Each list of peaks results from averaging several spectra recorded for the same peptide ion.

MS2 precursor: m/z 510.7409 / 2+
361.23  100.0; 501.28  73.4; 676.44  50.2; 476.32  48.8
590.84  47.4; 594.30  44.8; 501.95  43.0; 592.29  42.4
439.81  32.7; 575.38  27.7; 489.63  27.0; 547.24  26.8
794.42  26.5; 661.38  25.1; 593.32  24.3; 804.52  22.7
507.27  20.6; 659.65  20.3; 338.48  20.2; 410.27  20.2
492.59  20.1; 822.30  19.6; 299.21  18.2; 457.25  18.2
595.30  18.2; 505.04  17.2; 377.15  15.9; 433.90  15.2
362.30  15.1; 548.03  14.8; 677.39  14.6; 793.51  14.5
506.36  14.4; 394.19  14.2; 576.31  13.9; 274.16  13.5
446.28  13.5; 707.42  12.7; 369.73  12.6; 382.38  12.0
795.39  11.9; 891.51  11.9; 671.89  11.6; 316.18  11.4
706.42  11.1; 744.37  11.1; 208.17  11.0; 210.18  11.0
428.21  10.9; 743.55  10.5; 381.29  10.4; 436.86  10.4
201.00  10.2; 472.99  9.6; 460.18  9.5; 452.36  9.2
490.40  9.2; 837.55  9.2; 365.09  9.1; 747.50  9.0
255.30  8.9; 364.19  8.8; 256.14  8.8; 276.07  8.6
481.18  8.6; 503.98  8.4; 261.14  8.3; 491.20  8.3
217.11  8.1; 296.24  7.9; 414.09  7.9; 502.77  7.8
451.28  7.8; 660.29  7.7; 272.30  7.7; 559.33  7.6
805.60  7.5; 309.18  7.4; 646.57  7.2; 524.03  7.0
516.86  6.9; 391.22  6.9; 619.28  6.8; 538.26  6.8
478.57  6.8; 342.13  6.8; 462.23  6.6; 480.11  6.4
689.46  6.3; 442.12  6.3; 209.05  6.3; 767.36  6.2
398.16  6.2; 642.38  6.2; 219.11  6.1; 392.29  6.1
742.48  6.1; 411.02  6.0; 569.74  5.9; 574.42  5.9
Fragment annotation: 361.23 [y2], 476.32 [y3], 575.38 [y4], 676.44 [y5], 747.50 [y6], 804.52 [y7], 891.51 [y8], 217.11 [b2], 274.16 [b3], 446.28 [b5], 660.29 [b7], 642.38 [b7-H2O], 501.28 [precursor-H2O²⁺], 362.30 [y2 M+1], 576.31 [y4 M+1], 677.39 [y5 M+1], 805.60 [y7 M+1]
Rank 1: ESGATVDWR (99%)
Modifications: none
Elemental formula: C43H65N13O16
Calculated mass: 1019.4672 Da
Intensity explained: 29%
Protein's organism: Escherichia coli
Stretches of unproven order: W8-R9

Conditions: The sample material stems from Escherichia coli. Tandem mass spectra were obtained by HCD. Fragments were measured at unit resolution, so match them within 0.5 m/z.